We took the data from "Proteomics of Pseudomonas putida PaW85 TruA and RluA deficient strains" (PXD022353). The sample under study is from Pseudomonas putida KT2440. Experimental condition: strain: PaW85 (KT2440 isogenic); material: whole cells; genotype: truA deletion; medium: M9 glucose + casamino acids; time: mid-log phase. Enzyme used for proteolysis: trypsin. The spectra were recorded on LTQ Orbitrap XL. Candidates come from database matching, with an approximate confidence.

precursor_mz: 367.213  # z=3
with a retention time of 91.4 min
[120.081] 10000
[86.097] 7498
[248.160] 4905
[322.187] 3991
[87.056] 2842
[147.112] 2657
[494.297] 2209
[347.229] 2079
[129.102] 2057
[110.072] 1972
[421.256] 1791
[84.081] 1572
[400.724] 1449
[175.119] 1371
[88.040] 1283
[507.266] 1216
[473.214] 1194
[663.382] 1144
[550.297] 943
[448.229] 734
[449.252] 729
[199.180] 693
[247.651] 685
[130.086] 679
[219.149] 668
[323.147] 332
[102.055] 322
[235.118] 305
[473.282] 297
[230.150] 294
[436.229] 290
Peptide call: NAHLAVFVTK [almost certain]
Modified residues: none; Molecular formula: C51H82N14O13; Calculated monoisotopic mass: 1098.6186 Da; Share of listed intensity explained: 81%; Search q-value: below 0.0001; Protein match: Propionyl-CoA:succinate CoA transferase (scpC, Q88RH5); Residues: 389-398; Precursor neutral mass: 1098.617 Da; Order taken from the database: N1-H3
Assigned peaks: 147.112 y1; 248.160 y2; 347.229 y3; 494.297 y4; 247.651 y4^2; 323.147 b3; 436.229 b4; 507.266 b5; 129.102 y1-18; 130.086 y1-17; 230.150 y2-18; 87.056 a1; 322.187 int AHL; 421.256 int HLAV; 84.081 K-17 immonium; 86.097 L/I immonium; 110.072 H immonium; 120.081 F immonium